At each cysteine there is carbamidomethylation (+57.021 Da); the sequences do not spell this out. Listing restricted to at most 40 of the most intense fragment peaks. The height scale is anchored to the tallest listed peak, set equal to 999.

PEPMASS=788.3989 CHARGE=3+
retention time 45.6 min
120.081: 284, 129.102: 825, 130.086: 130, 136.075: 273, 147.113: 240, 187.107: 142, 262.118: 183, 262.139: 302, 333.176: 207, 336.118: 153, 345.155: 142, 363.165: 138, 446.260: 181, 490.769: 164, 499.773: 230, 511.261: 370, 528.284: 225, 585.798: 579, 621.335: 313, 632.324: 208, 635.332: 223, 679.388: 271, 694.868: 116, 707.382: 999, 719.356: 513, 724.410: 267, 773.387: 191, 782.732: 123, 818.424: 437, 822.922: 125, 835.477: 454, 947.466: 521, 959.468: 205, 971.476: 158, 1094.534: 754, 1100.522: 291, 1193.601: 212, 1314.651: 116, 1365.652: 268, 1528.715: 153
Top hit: RPQEPVKYGDVFEVSGELADK
Estimated probability: 99%
Mods: none
Monoisotopic mass: 2362.1805 Da
Explained intensity: 87%
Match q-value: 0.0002
Fragment ions: imm. F (120.08), y1-H2O (129.10), y1-NH3 (130.09), imm. Y (136.08), y1 (147.11), internal VS (187.11), y2 (262.14), y3 (333.18), internal YGD (336.12), y4 (446.26), b8-H2O++ (490.77), b8++ (499.77), b4 (511.26), b9++ (528.28), b10++ (585.80), y6 (632.32), b11++ (635.33), a6 (679.39), b6 (707.38), y7 (719.36), b13++ (773.39), y8 (818.42), b14++ (822.92), b7 (835.48), y9 (947.47), b17++ (959.47), y10 (1094.53), b20-NH3++ (1100.52), y11 (1193.60), y13 (1365.65), y14 (1528.72)

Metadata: Sample conditions: organism: Brassica napus; material: rapeseed protein isolate; extract: alkaline extraction, acid precipitation, soluble at pH 7.2, ultrafiltration 3 kDa. Protease used: trypsin. The mass spectrometer used was Orbitrap Exploris 480, with HCD as the fragmentation method.